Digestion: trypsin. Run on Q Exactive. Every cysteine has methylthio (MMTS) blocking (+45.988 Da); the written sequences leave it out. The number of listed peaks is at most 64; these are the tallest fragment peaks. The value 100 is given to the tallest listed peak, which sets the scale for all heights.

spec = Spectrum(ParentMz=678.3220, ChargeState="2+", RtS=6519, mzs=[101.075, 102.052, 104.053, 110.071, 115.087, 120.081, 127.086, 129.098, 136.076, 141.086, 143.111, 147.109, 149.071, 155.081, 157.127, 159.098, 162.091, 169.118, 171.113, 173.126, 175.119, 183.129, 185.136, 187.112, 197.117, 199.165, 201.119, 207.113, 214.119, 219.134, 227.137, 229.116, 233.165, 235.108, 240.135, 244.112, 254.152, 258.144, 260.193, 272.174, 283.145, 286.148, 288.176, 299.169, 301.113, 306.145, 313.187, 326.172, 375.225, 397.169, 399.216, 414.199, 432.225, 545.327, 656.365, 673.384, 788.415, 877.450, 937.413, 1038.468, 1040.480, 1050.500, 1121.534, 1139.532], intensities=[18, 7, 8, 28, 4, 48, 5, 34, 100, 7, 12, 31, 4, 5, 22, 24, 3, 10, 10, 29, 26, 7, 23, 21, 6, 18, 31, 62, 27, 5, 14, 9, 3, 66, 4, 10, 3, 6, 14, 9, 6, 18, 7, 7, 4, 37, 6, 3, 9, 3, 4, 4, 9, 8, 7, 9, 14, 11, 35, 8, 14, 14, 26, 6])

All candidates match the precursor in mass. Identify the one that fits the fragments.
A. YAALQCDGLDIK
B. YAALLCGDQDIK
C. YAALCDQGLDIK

C (YAALCDQGLDIK). Matched ions (b and y): 8 for A, 7 for B and 10 for C.

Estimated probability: 0.99
Ions assigned: {"136.076": "immonium Y", "207.113": "a2", "235.108": "b2", "260.193": "y2", "299.169": "internal-QGL", "301.113": "internal-DQG", "306.145": "b3", "375.225": "y3", "414.199": "internal-DQGL", "545.327": "y5", "656.365": "y6-NH3", "673.384": "y6", "788.415": "y7", "937.413": "y8", "1050.500": "y9", "1121.534": "y10"}